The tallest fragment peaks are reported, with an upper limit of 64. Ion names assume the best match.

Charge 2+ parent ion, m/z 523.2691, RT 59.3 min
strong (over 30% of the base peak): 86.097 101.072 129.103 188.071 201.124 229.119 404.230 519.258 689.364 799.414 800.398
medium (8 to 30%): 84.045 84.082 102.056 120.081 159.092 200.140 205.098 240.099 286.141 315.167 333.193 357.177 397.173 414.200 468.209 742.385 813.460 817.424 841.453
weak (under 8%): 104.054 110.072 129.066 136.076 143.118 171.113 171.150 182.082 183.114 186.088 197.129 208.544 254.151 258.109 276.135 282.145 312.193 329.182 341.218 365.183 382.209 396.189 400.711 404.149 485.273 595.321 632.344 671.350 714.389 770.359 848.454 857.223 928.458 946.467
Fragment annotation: 205.098 (y1 +W), 333.193 (y2 +K), 404.230 (y3 +A), 519.258 (y4 +D), 632.344 (y5 +I), 689.364 (y6 +G), 817.424 (y7 +Q), 946.467 (y8 +E), 229.119 (b2 +VE), 357.177 (b3 +Q), 414.200 (b4 +G), 841.453 (b8), 671.350 (y6-H2O), 799.414 (y7-H2O), 800.398 (y7-NH3), 928.458 (y8-H2O), 396.189 (b4-H2O), 397.173 (b4-NH3), 201.124 (a2), 329.182 (a3), 143.118 (internal GI-CO), 171.113 (internal GI), 186.088 (internal QG), 200.140 (internal AK), 240.099 (internal EQ-H2O), 258.109 (internal EQ), 286.141 (internal GID), 315.167 (internal DAK), 84.045 (E-H2O immonium), 84.082 (K-NH3 immonium), 86.097 (L/I immonium), 101.072 (Q immonium), 102.056 (E immonium), 159.092 (W immonium)
Best match: VEQGIDAKW
P(correct): 0.99
Modifications: none
Molecular formula: C47H72N12O15
Calculated mass: 1044.5240 Da
Precursor mass error: -0.3 ppm
Share of listed intensity explained: 75%
Protein: Enhancer of mRNA-decapping protein 3 (EDC3, Q96F86)
Residues the ladder does not order: none

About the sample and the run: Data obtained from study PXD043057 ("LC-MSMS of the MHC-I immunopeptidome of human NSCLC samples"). Source species: Homo sapiens. Experimental condition: material: lung tumor tissue; clinical group: non-small cell lung carcinoma; extract: MHC class I immunoprecipitation (W6/32), eluted peptides. Take into account that no protease digestion was applied to these peptides. Source instrument: orbitrap.